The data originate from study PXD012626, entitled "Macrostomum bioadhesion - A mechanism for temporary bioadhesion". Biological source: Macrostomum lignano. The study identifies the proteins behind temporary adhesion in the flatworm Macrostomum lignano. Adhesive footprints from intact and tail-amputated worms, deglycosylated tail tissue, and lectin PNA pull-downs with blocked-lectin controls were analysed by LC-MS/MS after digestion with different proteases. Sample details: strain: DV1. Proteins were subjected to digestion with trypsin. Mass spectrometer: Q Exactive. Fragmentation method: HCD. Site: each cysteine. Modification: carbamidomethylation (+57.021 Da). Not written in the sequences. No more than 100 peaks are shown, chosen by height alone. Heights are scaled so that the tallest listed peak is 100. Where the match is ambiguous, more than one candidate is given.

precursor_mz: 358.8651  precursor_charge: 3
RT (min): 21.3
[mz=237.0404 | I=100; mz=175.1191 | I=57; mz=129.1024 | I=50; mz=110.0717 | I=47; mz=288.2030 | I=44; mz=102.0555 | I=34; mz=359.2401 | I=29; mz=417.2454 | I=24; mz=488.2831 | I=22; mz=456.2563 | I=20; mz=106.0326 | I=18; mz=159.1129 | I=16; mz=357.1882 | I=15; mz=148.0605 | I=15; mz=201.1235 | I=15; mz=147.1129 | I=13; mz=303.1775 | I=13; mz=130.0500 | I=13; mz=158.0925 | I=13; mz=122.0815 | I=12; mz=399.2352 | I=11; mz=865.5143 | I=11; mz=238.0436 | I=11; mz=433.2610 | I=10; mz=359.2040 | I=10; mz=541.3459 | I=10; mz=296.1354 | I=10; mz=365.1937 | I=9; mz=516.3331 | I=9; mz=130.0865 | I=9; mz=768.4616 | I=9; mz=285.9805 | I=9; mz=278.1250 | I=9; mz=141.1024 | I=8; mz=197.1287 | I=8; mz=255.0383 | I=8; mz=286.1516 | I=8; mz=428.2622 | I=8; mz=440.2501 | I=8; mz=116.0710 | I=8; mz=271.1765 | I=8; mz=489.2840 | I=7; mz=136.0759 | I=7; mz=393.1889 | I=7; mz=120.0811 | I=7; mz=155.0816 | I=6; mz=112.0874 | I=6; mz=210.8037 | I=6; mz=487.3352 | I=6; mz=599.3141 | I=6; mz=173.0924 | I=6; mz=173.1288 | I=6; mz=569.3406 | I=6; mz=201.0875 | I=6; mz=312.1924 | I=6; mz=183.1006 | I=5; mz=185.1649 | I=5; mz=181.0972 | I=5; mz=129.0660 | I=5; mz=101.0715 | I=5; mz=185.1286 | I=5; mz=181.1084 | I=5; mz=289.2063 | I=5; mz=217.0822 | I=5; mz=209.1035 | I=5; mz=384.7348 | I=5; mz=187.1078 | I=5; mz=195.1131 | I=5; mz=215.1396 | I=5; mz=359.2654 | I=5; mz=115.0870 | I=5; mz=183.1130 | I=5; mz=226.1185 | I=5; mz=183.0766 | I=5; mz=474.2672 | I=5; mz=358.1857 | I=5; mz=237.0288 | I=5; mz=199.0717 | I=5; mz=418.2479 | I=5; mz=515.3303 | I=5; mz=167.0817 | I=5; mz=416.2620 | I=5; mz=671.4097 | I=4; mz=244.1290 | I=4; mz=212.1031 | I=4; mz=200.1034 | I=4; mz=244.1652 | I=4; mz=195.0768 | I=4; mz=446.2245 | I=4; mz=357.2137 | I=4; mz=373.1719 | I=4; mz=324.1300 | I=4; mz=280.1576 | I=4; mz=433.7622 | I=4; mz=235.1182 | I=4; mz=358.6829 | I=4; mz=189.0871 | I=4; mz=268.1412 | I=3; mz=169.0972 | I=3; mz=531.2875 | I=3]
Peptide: LKDTEAELR [very strong, 99%]
Modified residues: none; Formula: C45H79N13O17; Calculated monoisotopic mass: 1073.5717 Da; Mass error: +1.7 ppm; Share of listed intensity explained: 24%; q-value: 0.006; Protein match: Endoplasmic reticulum transmembrane protein (BOX15_Mlig023493g1, A0A267E7D0); Position in protein: 186-194; Taxon: Macrostomum lignano; Measured neutral mass: 1073.573 Da; Order not fixed by the main ion series: L1-D3, T4-E5
Ions assigned:
102.0555 imm(E)
112.0874 imm(R-NH3)
158.0925 y1-NH3
175.1191 y1
271.1765 y2-NH3
288.2030 y2
289.2063 y2 13C
357.2137 b3
399.2352 y3-H2O
417.2454 y3
418.2479 y3 13C
440.2501 b4-H2O
488.2831 y4
489.2840 y4 13C
599.3141 y5-H2O